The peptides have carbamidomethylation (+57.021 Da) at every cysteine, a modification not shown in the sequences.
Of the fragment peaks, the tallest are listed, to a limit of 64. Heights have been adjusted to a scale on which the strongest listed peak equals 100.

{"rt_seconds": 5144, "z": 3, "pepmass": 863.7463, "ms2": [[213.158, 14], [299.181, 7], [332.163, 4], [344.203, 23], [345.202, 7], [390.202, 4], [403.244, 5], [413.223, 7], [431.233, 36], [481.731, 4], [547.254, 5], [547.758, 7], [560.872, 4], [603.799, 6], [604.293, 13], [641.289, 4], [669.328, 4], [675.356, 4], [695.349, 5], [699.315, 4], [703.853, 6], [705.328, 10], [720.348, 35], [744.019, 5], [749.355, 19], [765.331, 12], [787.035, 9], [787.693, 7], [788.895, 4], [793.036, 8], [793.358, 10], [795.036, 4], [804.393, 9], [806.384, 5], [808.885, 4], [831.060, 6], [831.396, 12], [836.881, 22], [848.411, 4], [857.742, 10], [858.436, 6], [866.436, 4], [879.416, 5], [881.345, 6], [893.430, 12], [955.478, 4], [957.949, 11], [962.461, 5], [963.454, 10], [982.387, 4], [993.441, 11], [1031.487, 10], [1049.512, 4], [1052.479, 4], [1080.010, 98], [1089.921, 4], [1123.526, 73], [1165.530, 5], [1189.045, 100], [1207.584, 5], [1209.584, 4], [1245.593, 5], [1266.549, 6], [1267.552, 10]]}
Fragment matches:
669.328 y11^2+
836.881 y14^2+ +GYD
893.430 y15^2+ +I
957.949 y16^2+ +E
1031.487 y17^2+ +F
1080.010 y18^2+ +P
1123.526 y19^2+ +S
749.355 y19^3+
1189.045 y20^2+ +M
793.036 y20^3+
1245.593 y21^2+ +L
213.158 b2 +VL
344.203 b3 +M
431.233 b4 +S
675.356 b6 +PF
804.393 b7 +E
1049.512 b18^2+
413.223 b4-H2O
857.742 precursor-H2O^3+
332.163 LMS internal
390.202 FEI internal
Sequences that fit:
1) VLMSPFEIGYDAQRDEFVDMVK, 0.90
Elemental formula: C116H177N27O36S2; Precursor error: -4.6 ppm; Bonds covered: 10 of 21; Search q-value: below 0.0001; Observed mass: 2588.217 Da
Likely co-fragmented peptide: AVSKDEFANMLISWDIDESSAEK (3+, m/z 862.40): y7 765.331, b8 848.411, b9 962.461, y9 993.441, y11 1266.549

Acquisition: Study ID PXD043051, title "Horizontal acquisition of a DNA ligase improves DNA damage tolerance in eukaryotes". The sample under study is from Adineta vaga. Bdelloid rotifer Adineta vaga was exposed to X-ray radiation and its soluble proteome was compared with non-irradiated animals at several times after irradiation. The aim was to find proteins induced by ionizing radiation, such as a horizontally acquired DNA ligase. Experimental condition: material: whole animal soluble protein extract. The digestion used trypsin. Mass spectrometer: timsTOF Pro.